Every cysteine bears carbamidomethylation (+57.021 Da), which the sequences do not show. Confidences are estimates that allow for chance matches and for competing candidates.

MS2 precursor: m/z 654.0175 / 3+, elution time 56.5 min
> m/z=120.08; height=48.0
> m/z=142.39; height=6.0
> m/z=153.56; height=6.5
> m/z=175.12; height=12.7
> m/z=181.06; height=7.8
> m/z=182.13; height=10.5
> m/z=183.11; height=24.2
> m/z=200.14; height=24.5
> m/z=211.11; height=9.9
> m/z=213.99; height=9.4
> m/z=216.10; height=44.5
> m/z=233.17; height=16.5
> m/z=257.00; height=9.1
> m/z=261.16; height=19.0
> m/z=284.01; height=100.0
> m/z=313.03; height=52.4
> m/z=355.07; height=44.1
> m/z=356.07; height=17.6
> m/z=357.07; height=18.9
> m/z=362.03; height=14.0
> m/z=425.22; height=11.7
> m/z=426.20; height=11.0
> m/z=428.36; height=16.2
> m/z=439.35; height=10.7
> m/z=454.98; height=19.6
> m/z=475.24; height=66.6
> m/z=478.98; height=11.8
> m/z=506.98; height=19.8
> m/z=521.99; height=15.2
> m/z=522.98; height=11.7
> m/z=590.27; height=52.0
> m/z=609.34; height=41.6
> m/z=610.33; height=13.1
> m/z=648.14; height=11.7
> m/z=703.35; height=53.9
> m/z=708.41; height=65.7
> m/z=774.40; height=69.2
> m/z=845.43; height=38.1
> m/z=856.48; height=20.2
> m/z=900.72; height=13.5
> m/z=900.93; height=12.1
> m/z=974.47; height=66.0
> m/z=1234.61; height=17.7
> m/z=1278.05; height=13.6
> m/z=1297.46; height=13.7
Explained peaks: 175.12 (y1+ +R), 475.24 (y3+ +YH), 590.27 (y4+ +D), 703.35 (y5+ +L), 774.40 (y6+ +A), 845.43 (y7+ +A), 974.47 (y8+ +E), 211.11 (b2-NH3+), 425.22 (b4-H2O+), 426.20 (b4-NH3+), 609.34 (b6-H2O+), 708.41 (b7-H2O+), 200.14 (a2+), 216.10 (int. SQ), 233.17 (int. FI-CO), 261.16 (int. FI), 120.08 (imm(F))
Rank 1: QVSQLAVFIEAALDYHR
Est. probability: 0.99
Modified residues: none
Calculated mass: 1959.0214 Da
Error: +4.7 ppm
Intensity explained: 55%
Bonds covered: 7 of 16
Protein match: Endophilin-A3 (SH3GL3, Q99963)
Protein's organism: Homo sapiens
Neutral mass: 1959.031 Da

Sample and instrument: In terms of species, the sample is from Homo sapiens. Fragmentation | HCD.